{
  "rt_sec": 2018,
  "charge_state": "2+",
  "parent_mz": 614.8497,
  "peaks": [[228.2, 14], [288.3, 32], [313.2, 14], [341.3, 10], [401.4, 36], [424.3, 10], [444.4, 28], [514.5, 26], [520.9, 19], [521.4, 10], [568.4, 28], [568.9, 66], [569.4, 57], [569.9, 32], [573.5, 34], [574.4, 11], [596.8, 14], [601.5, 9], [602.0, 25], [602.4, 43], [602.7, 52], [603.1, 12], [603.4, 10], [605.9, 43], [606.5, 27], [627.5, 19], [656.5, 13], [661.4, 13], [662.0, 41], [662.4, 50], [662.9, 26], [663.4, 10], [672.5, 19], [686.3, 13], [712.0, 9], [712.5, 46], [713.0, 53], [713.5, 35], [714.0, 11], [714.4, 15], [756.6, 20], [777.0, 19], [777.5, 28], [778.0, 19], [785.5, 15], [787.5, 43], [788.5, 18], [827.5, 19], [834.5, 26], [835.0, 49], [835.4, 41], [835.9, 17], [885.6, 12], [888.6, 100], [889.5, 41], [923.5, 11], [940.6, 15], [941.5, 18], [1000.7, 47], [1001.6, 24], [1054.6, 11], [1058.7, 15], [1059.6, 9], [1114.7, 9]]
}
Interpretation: GLGLTDVEGVLR
Match probability: 0.99
Other possibilities: none in contention
Monoisotopic mass: 1227.6823 Da; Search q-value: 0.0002; Residues the ladder does not order: G1-L2, G9-V10
Explained peaks: 288.3: y2 | 444.4: y4 | 573.5: y5 | 672.5: y6 | 787.5: y7 | 888.6: y8 | 1001.6: y9 | 1058.7: y10 | 228.2: b3 | 341.3: b4 | 656.5: b7 | 785.5: b8 | 941.5: b10 | 1054.6: b11 | 424.3: b5-H2O | 923.5: b10-H2O | 313.2: a4 | 605.9: parent-H2O²⁺ | 574.4: y5+i | 788.5: y7+i | 889.5: y8+i | 1059.6: y10+i

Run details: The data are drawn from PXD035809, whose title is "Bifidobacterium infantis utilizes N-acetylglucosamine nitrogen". Organisms in this study: Bifidobacterium longum subsp. infantis and Bifidobacterium longum subsp. infantis ATCC 15697 = JCM 1222 = DSM 20088. Sample conditions: strain: ATCC 15697 (UMA 272); material: cells; medium: modified MRS with L-cysteine 0.03% only; time: mid-exponential phase. Proteins were subjected to digestion with trypsin. For these measurements the instrument was Orbitrap Fusion. Fragment tolerance: 0.5 m/z.